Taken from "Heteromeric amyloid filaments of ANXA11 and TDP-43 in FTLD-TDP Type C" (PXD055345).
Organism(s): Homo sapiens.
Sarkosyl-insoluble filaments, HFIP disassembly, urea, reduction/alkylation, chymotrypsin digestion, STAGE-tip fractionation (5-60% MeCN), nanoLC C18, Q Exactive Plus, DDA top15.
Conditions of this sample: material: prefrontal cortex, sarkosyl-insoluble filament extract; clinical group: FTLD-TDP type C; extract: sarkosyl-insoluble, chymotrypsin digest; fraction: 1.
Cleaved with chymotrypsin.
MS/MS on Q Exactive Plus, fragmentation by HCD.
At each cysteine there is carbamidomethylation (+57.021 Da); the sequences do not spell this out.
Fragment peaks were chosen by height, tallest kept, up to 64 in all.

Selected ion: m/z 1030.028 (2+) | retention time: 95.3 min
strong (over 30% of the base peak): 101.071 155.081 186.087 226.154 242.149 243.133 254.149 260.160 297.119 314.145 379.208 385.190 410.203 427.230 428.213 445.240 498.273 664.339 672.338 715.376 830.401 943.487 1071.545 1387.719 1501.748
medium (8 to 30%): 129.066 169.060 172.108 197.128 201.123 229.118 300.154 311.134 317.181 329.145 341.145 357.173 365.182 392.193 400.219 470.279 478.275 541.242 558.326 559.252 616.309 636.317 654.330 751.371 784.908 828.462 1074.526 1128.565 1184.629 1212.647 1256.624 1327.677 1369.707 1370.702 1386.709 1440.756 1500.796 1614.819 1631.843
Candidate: SSPGVMLPKQDFVDLQGQL
How sure: near certain
Elemental formula: C91H147N23O29S | Calculated monoisotopic mass: 2058.0456 Da | Backbone bonds with an ion: 9 of 18 | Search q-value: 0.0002 | Source protein: Carnitine O-acetyltransferase (CRAT, P43155) | Protein positions: 118-136 | Species: Homo sapiens | Residues whose order the peaks leave open: S1-G4, P8-V13, Q18-L19
Peak assignments:
260.160 → y2
317.181 → y3
445.240 → y4
558.326 → y5
1387.719 → y12
1500.796 → y13
1631.843 → y14
329.145 → b4
428.213 → b5
559.252 → b6
672.338 → b7
1386.709 → b13
751.371 → b14²⁺
1614.819 → b15
242.149 → y2-H2O
243.133 → y2-NH3
300.154 → y3-NH3
427.230 → y4-H2O
1370.702 → y12-NH3
311.134 → b4-H2O
410.203 → b5-H2O
541.242 → b6-H2O
654.330 → b7-H2O
400.219 → a5
254.149 → int PGV
314.145 → int QGQ
385.190 → int PGVM
470.279 → int MLPK
498.273 → int PGVML
616.309 → int PKQDF
715.376 → int PKQDFV
101.071 → imm. Q